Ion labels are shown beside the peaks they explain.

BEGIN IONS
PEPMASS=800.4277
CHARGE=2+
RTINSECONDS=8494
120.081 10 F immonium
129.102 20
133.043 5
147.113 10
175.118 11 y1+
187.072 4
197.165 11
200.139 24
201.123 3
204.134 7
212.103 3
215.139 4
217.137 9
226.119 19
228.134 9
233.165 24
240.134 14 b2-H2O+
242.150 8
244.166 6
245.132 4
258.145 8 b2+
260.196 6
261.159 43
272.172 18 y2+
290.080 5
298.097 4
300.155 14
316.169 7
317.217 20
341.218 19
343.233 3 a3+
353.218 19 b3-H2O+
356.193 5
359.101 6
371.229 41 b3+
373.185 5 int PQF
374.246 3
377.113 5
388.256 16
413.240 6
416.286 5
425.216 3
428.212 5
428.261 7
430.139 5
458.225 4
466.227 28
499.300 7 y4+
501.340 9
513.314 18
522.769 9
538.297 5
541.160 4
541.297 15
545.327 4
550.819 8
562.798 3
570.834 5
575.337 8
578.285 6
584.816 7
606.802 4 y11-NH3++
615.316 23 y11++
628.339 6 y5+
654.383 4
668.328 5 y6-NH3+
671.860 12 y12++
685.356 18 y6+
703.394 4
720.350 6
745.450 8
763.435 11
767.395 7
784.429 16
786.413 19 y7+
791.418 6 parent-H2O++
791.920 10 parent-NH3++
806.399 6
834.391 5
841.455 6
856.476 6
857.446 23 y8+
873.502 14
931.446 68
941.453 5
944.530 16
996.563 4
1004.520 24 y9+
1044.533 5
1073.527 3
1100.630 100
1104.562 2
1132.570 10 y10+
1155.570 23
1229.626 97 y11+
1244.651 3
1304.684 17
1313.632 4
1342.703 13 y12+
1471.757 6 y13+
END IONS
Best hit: KELPQFATGENLPR
How sure: 0.99
Modifications: none
Elemental formula: C71H114N20O22
Calculated mass: 1598.8417 Da
Precursor mass error: -0.5 ppm
Explained intensity: 33%
Protein match: Apoptosis inhibitor 5 (API5, Q9BZZ5)
Residues: 84-97
Measured neutral mass: 1598.841 Da
Residues the ladder does not order: N11-L12

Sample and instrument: This sample is of Homo sapiens origin. Sample conditions: material: peripheral blood mononuclear cell nuclear extract; treatment: none (nuclear proteome); extract: nuclear extract, FASP digest; method: label-free, SAX fractionation; fraction: SAX pH 11. The fragments were produced by HCD.